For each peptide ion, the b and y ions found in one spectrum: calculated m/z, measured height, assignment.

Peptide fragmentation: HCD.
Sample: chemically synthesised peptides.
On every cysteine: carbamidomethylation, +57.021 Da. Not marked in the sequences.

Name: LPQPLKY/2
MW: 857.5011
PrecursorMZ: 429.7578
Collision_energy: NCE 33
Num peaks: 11
182.081 34 y(1)
211.144 31 b(2)
310.176 59 y(2)
339.203 8 b(3)
373.216 54 y(6)^2
423.260 9 y(3)
436.255 19 b(4)
520.313 100 y(4)
549.340 4 b(5)
648.372 6 y(5)
745.424 18 y(6)

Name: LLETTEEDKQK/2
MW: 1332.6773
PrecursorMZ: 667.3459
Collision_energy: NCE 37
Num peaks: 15
147.113 15 y(1)
227.175 100 b(2)
275.171 23 y(2)
356.218 18 b(3)
403.266 53 y(3)
439.217 8 y(7)^2
489.741 9 y(8)^2
518.293 28 y(4)
554.262 8 y(9)^2
647.336 35 y(5)
776.378 25 y(6)
877.426 50 y(7)
978.474 71 y(8)
1107.516 74 y(9)
1220.600 15 y(10)

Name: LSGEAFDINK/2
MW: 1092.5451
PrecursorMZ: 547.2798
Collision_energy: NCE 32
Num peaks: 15
147.113 8 y(1)
201.123 58 b(2)
258.145 5 b(3)
261.156 49 y(2)
374.240 31 y(3)
387.187 6 b(4)
458.225 3 b(5)
489.267 31 y(4)
605.293 5 b(6)
636.335 41 y(5)
707.372 62 y(6)
720.320 8 b(7)
836.415 13 y(7)
893.436 98 y(8)
980.468 100 y(9)

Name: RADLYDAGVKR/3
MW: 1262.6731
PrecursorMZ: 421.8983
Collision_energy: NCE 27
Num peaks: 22
175.119 11 y(1)
201.645 4 y(3)^2
230.156 22 y(4)^2
265.674 100 y(5)^2
303.214 13 y(2)
310.164 2 b(5)^2
323.188 13 y(6)^2
343.172 30 b(3)
367.677 3 b(6)^2
402.282 8 y(3)
404.719 5 y(7)^2
456.257 68 b(4)
459.304 42 y(4)
461.261 2 y(8)^2
530.341 24 y(5)
554.293 2 y(10)^2
619.320 12 b(5)
645.368 23 y(6)
734.347 35 b(6)
805.384 2 b(7)
808.431 2 y(7)
862.405 3 b(8)

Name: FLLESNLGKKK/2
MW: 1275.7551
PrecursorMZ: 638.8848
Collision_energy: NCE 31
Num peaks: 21
147.113 22 y(1)
261.160 100 b(2)
275.208 13 y(2)
374.244 14 b(3)
387.745 4 y(7)^2
403.303 4 y(3)
452.267 7 y(8)^2
460.324 15 y(4)
503.286 5 b(4)
508.809 65 y(9)^2
565.351 33 y(10)^2
573.408 6 y(5)
590.318 2 b(5)
687.451 8 y(6)
704.361 3 b(6)
774.483 43 y(7)
817.445 3 b(7)
903.526 53 y(8)
1016.610 86 y(9)
1129.694 5 y(10)
1130.657 7 b(10)

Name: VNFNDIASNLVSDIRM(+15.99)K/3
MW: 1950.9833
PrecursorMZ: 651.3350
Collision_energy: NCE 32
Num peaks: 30
147.113 1 y(1)
214.119 100 b(2)
282.170 4 y(4)^2
294.148 4 y(2)
361.187 13 b(3)
383.200 5 y(6)^2
432.734 4 y(7)^2
450.249 11 y(3)
475.230 2 b(4)
489.276 4 y(8)^2
546.298 10 y(9)^2
563.333 36 y(4)
589.814 32 y(10)^2
625.332 87 y(11)^2
678.360 13 y(5)
681.874 43 y(12)^2
703.341 3 b(6)
739.388 52 y(13)^2
765.392 74 y(6)
796.409 76 y(14)^2
829.928 3 b(15)^2
864.461 50 y(7)
869.943 99 y(15)^2
926.965 30 y(16)^2
975.453 4 b(9)
977.545 13 y(8)
1088.537 3 b(10)
1091.588 10 y(9)
1178.620 22 y(10)
1249.657 24 y(11)

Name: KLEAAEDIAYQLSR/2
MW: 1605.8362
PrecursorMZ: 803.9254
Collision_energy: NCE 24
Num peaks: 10
666.357 50 y(5)
737.394 100 y(6)
757.373 50 b(7)
850.478 100 y(7)
965.505 100 y(8)
1094.548 100 y(9)
1165.585 100 y(10)
1236.622 100 y(11)
1365.664 100 y(12)
1478.749 50 y(13)

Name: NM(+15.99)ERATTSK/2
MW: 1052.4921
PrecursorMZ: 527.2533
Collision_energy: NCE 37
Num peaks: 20
147.113 100 y(1)
234.145 95 y(2)
262.086 16 b(2)
309.637 2 b(5)^2
332.193 4 y(6)^2
335.193 27 y(3)
360.161 3 b(6)^2
391.128 3 b(3)
396.714 7 y(7)^2
436.240 10 y(4)
470.232 14 y(8)^2
507.277 11 y(5)
547.229 8 b(4)
618.266 7 b(5)
663.378 13 y(6)
719.314 20 b(6)
792.421 36 y(7)
820.362 27 b(7)
907.394 22 b(8)
939.456 3 y(8)

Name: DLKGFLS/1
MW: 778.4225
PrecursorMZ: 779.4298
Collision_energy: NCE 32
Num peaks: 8
219.134 10 y(2)
229.118 11 b(2)
357.213 17 b(3)
414.235 88 b(4)
551.319 66 y(5)
561.303 100 b(5)
664.403 22 y(6)
674.387 76 b(6)

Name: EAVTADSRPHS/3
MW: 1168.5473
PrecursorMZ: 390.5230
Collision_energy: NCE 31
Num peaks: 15
106.050 4 y(1)
201.087 12 b(2)
243.109 6 y(2)
248.635 6 y(4)^2
292.151 43 y(5)^2
340.162 13 y(3)
349.664 13 y(6)^2
385.183 36 y(7)^2
435.707 69 y(8)^2
485.241 3 y(9)^2
496.263 10 y(4)
583.295 61 y(5)
698.322 100 y(6)
769.359 45 y(7)
870.406 20 y(8)

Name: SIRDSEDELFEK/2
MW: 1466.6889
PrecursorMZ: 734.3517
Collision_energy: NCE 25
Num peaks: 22
147.113 66 y(1)
201.123 7 b(2)
276.155 68 y(2)
357.224 13 b(3)
423.224 60 y(3)
466.701 14 b(8)^2
472.251 15 b(4)
523.243 22 b(9)^2
536.308 39 y(4)
559.283 2 b(5)
596.778 15 b(10)^2
634.294 3 y(10)^2
661.299 6 b(11)^2
665.350 65 y(5)
688.326 16 b(6)
780.377 12 y(6)
803.353 86 b(7)
932.396 75 b(8)
996.452 13 y(8)
1045.480 100 b(9)
1192.548 78 b(10)
1321.591 70 b(11)

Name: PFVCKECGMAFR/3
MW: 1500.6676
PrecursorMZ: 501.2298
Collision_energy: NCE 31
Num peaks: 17
175.119 18 y(1)
245.128 44 b(2)
322.187 8 y(2)
344.197 6 b(3)
371.162 2 y(6)^2
393.224 21 y(3)
499.731 29 y(8)^2
504.228 5 b(4)
524.265 8 y(4)
579.746 100 y(9)^2
581.286 35 y(5)
629.280 72 y(10)^2
702.815 78 y(11)^2
741.317 53 y(6)
870.360 61 y(7)
998.455 35 y(8)
1158.485 20 y(9)